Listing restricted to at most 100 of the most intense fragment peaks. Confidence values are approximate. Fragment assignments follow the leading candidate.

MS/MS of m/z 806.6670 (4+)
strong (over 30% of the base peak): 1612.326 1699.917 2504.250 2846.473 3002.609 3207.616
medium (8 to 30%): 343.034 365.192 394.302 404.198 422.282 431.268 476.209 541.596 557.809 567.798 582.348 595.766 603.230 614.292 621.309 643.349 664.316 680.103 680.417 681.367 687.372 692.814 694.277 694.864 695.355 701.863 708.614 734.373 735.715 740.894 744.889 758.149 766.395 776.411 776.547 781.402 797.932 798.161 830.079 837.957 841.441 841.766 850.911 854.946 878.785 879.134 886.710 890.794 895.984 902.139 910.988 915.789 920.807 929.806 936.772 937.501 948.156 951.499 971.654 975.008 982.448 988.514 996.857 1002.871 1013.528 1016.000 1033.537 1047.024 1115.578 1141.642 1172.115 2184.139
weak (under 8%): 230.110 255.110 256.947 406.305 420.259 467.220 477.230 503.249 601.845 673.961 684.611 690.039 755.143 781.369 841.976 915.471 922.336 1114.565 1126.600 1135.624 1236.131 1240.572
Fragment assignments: y18++ at 1047.024; b12++ at 694.864; b15 +LPT at 1699.917; b19++ at 1114.565; b21 +LY at 2504.250; b23+++ +KQ at 920.807; y10-H2O at 1115.578; b2-NH3 at 255.110; b9-NH3 at 1013.528; b15-H2O++ at 841.441; prec++ at 1612.326
Ranking:
1. DRVITTSTRTWALPTYNNHLYKQISSAS: about even

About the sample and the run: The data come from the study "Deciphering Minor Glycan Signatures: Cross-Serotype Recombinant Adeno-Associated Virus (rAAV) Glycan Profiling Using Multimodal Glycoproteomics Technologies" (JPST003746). Recorded for this sample: organism: adeno-associated virus (recombinant vector); material: purified recombinant AAV vector preparation. Digestion was done with Asp-N. Instrument: timsTOF fleX MALDI-2.